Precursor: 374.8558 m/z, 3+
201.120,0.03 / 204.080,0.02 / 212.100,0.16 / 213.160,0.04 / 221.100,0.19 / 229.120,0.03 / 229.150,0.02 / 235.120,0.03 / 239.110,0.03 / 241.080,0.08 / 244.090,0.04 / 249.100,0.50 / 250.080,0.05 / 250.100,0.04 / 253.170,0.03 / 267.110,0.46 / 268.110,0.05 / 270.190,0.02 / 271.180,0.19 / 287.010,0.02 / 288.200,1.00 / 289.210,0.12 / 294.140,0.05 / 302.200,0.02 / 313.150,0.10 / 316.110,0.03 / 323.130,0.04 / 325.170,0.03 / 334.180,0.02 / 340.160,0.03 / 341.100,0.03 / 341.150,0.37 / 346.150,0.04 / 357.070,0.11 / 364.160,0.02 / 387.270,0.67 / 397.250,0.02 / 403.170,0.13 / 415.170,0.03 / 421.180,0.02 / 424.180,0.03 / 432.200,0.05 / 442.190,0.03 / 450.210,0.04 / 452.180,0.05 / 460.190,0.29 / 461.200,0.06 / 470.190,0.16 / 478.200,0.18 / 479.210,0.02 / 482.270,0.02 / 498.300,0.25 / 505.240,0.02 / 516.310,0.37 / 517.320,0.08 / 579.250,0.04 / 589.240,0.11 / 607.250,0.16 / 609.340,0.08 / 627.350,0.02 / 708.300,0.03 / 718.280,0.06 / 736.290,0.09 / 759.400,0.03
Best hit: EHPGGEEVLR (confidence 0.99)
Molecular formula: C47H75N15O17
Calculated monoisotopic mass: 1121.5465 Da
Matched intensity: 72%
Bond coverage: 7 of 9
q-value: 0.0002
Precursor neutral mass: 1121.546 Da
Specificity: one end was not made by the enzyme
Assigned peaks:
201.120,0.03 (?) / 204.080,0.02 (?) / 212.100,0.16 (internal PGG) / 213.160,0.04 (internal VL) / 221.100,0.19 (?) / 229.120,0.03 (?) / 229.150,0.02 (?) / 235.120,0.03 (internal HP) / 239.110,0.03 (a2) / 241.080,0.08 (?) / 244.090,0.04 (internal GGE) / 249.100,0.50 (b2-H2O) / 250.080,0.05 (?) / 250.100,0.04 (?) / 253.170,0.03 (?) / 267.110,0.46 (b2) / 268.110,0.05 (?) / 270.190,0.02 (y2-H2O) / 271.180,0.19 (y2-NH3) / 287.010,0.02 (?) / 288.200,1.00 (y2) / 289.210,0.12 (?) / 294.140,0.05 (?) / 302.200,0.02 (?) / 313.150,0.10 (?) / 316.110,0.03 (internal GEE) / 323.130,0.04 (?) / 325.170,0.03 (?) / 334.180,0.02 (?) / 340.160,0.03 (?) / 341.100,0.03 (?) / 341.150,0.37 (?) / 346.150,0.04 (b3-H2O) / 357.070,0.11 (?) / 364.160,0.02 (b3) / 387.270,0.67 (y3) / 397.250,0.02 (?) / 403.170,0.13 (b4-H2O) / 415.170,0.03 (?) / 421.180,0.02 (b4) / 424.180,0.03 (?) / 432.200,0.05 (?) / 442.190,0.03 (?) / 450.210,0.04 (a5) / 452.180,0.05 (?) / 460.190,0.29 (b5-H2O) / 461.200,0.06 (?) / 470.190,0.16 (internal PGGEE) / 478.200,0.18 (b5) / 479.210,0.02 (?) / 482.270,0.02 (?) / 498.300,0.25 (y4-H2O) / 505.240,0.02 (?) / 516.310,0.37 (y4) / 517.320,0.08 (?) / 579.250,0.04 (a6) / 589.240,0.11 (b6-H2O) / 607.250,0.16 (b6) / 609.340,0.08 (?) / 627.350,0.02 (y5-H2O) / 708.300,0.03 (?) / 718.280,0.06 (b7-H2O) / 736.290,0.09 (b7) / 759.400,0.03 (y7)

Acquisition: The sample was obtained from Rattus norvegicus. Enzyme used for proteolysis: trypsin. Instrument of acquisition: Q Exactive HF-X.